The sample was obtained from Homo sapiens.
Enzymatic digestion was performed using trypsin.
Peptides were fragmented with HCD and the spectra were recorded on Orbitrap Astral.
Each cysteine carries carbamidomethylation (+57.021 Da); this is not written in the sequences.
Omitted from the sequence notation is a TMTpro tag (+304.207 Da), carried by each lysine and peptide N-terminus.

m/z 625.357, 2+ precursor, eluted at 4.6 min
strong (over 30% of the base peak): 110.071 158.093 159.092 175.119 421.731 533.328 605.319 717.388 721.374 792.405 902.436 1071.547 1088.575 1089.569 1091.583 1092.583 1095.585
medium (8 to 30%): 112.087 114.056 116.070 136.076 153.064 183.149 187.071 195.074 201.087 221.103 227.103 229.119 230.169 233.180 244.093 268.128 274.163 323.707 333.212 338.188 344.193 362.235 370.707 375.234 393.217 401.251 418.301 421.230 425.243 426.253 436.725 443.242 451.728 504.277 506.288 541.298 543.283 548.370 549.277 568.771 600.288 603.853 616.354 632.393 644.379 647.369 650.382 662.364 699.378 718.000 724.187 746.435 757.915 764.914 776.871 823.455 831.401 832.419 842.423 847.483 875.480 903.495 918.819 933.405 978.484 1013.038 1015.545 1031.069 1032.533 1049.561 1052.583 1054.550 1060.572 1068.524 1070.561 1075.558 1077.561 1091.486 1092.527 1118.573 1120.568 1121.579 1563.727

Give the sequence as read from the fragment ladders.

For precursor m/z 625.357 and charge 2+: neutral mass 1248.699 Da.

With water plus a proton (19.018) as the starting point, the y ladder from the C-terminus reads:
y1 175.119: +156.101 = R
y3 375.234: +200.115 = a gap that fits L/I + S, or T + V (order open)
y4 504.277: +129.043 = E
y6 717.388: +213.111 = a gap that fits G + R, or N + V (order open)
y7 832.419: +115.031 = D
Mass difference, last y ion to MH+: 417.29 = L/I with the terminal +304.21

b ladder as read from the N-terminus, with a proton (1.007) as the base:
b1 418.301: +417.294 = L/I with the terminal +304.21
b2 533.328: +115.027 = D
b3 632.393: +99.065 = V
b4 746.435: +114.042 = N
b5 875.480: +129.045 = E
Between the last b ion and the whole peptide (MH+ - H2O): 356.22 = an open gap

From these steps alone: LDVNE[200.115 Da]R. Any L could be I.

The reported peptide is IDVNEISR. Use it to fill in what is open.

200.115 = IS (calculated 200.116)
Total: 1248.700 Da calculated, 1248.699 Da from the precursor.

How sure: confident
Peak identities: 112.087 = imm R-NH3, 158.093 = y1-NH3, 175.119 = y1, 375.234 = y3, 418.301 = b1, 504.277 = y4, 533.328 = b2, 616.354 = precursor-H2O^2+, 632.393 = b3, 699.378 = y6-H2O, 717.388 = y6, 746.435 = b4, 832.419 = y7, 847.483 = a5, 875.480 = b5